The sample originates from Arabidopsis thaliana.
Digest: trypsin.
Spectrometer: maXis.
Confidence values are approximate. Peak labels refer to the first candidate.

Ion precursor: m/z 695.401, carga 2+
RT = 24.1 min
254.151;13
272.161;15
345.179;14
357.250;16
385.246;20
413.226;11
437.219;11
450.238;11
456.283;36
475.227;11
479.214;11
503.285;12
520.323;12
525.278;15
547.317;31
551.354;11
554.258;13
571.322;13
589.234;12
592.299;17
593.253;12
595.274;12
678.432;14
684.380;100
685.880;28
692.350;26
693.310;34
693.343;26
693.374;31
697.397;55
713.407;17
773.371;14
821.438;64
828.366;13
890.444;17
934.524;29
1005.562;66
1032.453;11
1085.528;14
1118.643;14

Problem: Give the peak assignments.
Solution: y5 547.317; y6 684.380; y7 821.438; y8 934.524; y9 1005.562; y9(2+) 503.285; y10 1118.643; b3 272.161; b4 385.246; b5 456.283; b3-18 254.151; b6-18 551.354; a4 357.250

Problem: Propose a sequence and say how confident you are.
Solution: GTLLALHHSATLR, 99%

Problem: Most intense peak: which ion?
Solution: m/z 684.380 is y6: the last 6 residues (HSATLR), charge 1+.